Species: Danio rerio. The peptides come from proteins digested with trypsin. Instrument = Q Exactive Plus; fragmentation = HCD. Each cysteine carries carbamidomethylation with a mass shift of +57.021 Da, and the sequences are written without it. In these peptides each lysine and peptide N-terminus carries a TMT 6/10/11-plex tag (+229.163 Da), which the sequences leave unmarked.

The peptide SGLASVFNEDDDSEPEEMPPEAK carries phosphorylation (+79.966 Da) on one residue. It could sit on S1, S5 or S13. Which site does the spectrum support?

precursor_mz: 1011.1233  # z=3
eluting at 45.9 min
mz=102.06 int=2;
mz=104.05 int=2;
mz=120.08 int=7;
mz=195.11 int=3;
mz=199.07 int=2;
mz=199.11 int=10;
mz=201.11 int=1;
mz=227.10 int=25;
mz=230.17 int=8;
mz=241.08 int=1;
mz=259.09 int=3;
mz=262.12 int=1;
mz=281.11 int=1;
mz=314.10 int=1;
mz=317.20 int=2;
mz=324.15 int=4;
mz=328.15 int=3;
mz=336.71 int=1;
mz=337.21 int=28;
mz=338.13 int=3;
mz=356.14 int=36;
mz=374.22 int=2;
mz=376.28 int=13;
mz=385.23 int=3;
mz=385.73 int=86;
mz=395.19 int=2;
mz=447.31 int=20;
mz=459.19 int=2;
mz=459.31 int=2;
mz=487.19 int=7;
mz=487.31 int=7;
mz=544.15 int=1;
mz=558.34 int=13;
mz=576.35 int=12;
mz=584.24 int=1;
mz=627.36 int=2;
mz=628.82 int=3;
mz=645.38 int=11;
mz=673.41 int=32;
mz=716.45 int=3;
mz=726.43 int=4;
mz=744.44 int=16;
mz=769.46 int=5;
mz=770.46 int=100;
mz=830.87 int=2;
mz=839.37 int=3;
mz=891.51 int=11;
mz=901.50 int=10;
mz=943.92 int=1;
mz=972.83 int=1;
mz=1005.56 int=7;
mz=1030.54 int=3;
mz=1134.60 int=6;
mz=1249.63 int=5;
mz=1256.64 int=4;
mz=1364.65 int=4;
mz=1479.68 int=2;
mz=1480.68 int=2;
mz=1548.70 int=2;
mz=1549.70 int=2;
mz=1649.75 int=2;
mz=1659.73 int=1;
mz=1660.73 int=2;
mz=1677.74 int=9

S13 is the site: SGLASVFNEDDDS[Phospho]EPEEMPPEAK. Supporting ion data: b5 at 645.38, b6 at 744.44 and b7 at 891.51. Fit: S13, not S5. S13, not S1, is consistent with b5 at 645.38, b6 at 744.44 and b7 at 891.51.

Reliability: confident
Peak annotations:
770.46 → y5
385.73 → y5++
356.14 → internal EPE
673.41 → y4
337.21 → y4++
227.10 → internal EP
447.31 → y2
744.44 → b6
558.34 → b4
376.28 → y1
576.35 → y3
645.38 → b5
891.51 → b7
199.11 → internal EP-CO
901.50 → y6
1677.74 → b14-H3PO4
230.17 → cleaved tag
487.19 → internal PEEM
487.31 → b3
120.08 → imm(F)
1005.56 → b8
1134.60 → b9
1249.63 → b10
726.43 → b6-H2O
1364.65 → b11
324.15 → internal PPE
1256.64 → y9
1030.54 → y7
628.82 → y9++
716.45 → a6
338.13 → internal EPE-H2O
259.09 → internal EE
195.11 → internal PP
1480.68 → b12 13C
1479.68 → b12
627.36 → b5-H2O
1549.70 → b13-H3PO4 13C
395.19 → internal PPEA
102.06 → imm(E)
374.22 → b2
104.05 → imm(M)
1548.70 → b13-H3PO4
317.20 → b1
459.31 → a3
241.08 → internal EE-H2O
584.24 → internal PEEMP
262.12 → internal FN